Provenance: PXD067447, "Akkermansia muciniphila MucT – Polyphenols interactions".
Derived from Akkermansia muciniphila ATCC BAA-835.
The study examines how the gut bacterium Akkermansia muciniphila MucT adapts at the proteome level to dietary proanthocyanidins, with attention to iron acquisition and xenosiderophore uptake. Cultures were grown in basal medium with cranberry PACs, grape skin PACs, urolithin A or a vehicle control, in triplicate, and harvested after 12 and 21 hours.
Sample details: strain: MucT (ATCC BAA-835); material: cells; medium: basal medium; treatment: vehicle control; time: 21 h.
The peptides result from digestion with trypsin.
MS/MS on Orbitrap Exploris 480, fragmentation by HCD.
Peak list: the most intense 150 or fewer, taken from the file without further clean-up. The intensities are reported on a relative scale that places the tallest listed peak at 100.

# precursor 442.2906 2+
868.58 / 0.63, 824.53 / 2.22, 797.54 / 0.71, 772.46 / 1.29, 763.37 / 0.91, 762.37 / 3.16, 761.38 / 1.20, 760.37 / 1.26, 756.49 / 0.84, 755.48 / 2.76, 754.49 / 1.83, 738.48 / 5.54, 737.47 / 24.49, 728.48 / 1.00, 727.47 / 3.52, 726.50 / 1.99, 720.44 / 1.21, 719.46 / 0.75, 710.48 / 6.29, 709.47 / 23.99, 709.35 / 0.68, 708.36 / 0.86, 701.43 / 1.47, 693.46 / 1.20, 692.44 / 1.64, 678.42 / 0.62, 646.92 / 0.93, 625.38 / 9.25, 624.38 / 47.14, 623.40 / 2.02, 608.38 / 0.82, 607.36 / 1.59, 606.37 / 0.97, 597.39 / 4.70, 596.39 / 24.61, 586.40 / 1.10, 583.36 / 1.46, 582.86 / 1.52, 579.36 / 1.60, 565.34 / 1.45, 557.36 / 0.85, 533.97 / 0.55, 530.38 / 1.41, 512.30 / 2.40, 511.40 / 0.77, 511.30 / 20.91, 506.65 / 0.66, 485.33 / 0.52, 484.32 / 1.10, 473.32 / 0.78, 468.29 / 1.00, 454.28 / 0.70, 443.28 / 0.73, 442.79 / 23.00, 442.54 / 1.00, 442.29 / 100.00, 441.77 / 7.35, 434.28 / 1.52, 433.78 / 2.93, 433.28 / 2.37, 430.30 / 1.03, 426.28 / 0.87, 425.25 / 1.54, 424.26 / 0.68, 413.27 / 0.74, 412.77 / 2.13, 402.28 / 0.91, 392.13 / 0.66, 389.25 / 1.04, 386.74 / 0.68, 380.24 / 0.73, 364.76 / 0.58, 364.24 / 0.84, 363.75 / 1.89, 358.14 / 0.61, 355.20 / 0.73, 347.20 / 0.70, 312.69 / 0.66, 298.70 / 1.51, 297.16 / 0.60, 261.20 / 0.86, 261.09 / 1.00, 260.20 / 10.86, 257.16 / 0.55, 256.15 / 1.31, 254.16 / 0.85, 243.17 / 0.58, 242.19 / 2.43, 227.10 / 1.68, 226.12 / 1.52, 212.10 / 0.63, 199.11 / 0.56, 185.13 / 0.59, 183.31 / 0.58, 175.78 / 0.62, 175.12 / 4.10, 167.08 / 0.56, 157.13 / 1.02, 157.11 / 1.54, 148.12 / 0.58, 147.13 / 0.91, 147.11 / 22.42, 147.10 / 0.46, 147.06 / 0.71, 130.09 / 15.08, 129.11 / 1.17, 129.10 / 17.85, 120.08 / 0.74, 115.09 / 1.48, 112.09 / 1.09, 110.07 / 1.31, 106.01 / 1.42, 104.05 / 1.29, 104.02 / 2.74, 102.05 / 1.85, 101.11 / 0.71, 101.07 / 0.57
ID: RPTVGILK (confidence 0.99)
Calculated mass: 882.5651 Da
Mass error: +1.8 ppm
Intensity explained: 54%
Protein: Bifunctional purine biosynthesis protein PurH (purH, B2URE6)
Measured neutral mass: 882.567 Da
Residues the ladder does not order: none
Peaks accounted for:
101.11  imm K
112.09  imm R-NH3
129.10  y1-H2O
129.11  a1
130.09  y1-NH3
147.11  y1
148.12  y1 isotope
199.11  internal PT
242.19  y2-H2O
243.17  y2-NH3
254.16  b2
256.15  b5^2
260.20  y2
261.20  y2 isotope
312.69  b6^2
355.20  b3
364.24  y7^2
426.28  a4
430.30  y4
433.78  parent-NH3^2
434.28  parent-NH3^2 isotope
454.28  b4
511.30  b5
512.30  b5 isotope
596.39  a6
597.39  a6 isotope
606.37  b6-H2O
607.36  b6-NH3
624.38  b6
625.38  b6 isotope
709.47  a7
710.48  a7 isotope
719.46  b7-H2O
720.44  b7-NH3
727.47  y7
728.48  y7 isotope
737.47  b7
738.48  b7 isotope